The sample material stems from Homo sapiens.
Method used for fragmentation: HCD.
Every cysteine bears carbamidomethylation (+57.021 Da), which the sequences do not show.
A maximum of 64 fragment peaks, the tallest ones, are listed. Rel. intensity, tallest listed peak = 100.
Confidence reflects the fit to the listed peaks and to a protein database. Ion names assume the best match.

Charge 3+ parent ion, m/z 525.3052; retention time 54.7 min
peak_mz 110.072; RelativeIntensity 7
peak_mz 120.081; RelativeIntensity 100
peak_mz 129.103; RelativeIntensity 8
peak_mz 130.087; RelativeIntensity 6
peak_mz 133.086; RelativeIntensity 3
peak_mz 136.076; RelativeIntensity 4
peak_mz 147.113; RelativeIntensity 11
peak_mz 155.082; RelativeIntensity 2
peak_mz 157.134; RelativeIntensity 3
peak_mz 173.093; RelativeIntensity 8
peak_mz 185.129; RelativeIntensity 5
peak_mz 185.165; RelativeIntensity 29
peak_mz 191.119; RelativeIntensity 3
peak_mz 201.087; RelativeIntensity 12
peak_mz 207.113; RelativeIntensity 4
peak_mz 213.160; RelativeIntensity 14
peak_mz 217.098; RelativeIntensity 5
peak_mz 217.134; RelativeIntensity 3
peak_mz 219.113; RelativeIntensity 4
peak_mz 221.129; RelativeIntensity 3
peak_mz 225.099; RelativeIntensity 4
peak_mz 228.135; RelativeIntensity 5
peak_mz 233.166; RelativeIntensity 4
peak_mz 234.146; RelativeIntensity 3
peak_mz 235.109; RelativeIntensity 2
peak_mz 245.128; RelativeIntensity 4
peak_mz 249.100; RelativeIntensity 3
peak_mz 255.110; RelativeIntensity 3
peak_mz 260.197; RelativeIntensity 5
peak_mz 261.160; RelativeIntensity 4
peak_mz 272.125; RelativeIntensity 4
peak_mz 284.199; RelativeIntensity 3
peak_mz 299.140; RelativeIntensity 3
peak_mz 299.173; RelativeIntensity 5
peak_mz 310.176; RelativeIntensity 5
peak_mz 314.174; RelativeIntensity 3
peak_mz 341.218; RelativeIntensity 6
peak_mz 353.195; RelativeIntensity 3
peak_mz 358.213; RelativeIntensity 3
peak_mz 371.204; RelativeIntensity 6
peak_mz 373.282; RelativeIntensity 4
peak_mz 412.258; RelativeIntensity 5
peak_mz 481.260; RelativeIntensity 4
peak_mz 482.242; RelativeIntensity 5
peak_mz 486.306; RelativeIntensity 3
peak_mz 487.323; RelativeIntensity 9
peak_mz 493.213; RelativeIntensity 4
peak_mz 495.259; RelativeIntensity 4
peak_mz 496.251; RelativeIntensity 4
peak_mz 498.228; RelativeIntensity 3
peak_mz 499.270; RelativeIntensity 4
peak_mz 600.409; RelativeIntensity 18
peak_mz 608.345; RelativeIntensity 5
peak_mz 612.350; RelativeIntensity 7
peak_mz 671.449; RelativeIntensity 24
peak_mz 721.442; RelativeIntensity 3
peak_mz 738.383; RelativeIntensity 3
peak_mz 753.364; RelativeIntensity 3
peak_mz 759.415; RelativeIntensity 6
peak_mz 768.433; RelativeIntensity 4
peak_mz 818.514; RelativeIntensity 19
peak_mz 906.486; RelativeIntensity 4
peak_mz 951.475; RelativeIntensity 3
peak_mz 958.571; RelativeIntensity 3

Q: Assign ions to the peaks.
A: 120.08 = immonium F, 129.10 = y1-H2O, 130.09 = y1-NH3, 147.11 = y1, 157.13 = int LA-CO, 173.09 = int AE-CO, 185.13 = int LA, 185.17 = a2, 191.12 = int FA-CO, 201.09 = int AE, 213.16 = b2, 219.11 = int FA, 228.14 = int LN, 260.20 = y2, 272.13 = int AEA, 284.20 = b3, 299.17 = int ALN, 314.17 = int LAE, 341.22 = int LNL, 373.28 = y3, 412.26 = int ALNL, 487.32 = y4, 600.41 = y5, 671.45 = y6, 738.38 = b8-H2O, 818.51 = y7, 958.57 = y9-H2O

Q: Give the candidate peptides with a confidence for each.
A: VLAEANGTFALNLLK (99%)

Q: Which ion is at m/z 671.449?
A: m/z: 671.449 | Ion: y6 | Description: the last 6 residues (ALNLLK), charge 1+

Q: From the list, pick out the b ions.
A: b2 and b3.

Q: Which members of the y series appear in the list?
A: y1, y2, y3, y4, y5, y6 and y7.